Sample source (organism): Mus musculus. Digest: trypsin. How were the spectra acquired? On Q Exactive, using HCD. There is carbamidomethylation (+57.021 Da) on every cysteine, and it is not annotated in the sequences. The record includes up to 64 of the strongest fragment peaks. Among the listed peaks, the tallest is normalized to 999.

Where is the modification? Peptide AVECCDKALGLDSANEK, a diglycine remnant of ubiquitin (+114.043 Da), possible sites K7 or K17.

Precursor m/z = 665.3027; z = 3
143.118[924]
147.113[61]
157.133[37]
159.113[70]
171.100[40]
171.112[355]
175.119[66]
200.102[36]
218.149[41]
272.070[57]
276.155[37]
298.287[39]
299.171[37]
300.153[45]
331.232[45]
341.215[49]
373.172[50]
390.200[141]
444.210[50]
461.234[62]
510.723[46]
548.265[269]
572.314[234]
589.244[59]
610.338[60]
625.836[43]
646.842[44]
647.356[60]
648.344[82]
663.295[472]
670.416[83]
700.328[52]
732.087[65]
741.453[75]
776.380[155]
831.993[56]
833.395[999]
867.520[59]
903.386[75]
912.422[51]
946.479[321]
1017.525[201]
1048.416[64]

Placement on K7 fits y(6) at 663.295, y(8) at 833.395 and y(9) at 946.479; placement on K17 does not. The position is K7, as in AVECCDK(+114.04)ALGLDSANEK.

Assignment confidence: 0.99
What each peak is:
y(1)	147.113
y(2)	276.155
y(3)	390.200
y(4)	461.234
y(5)	548.265
y(6)	663.295
y(7)	776.380
y(8)	833.395
y(9)	946.479
y(10)	1017.525
b(2)	171.112
b(3)	300.153
b(8)	1048.416
y(3)-NH3	373.172
y(4)-NH3	444.210
y(15)-H2O^2+	903.386
a(2)	143.118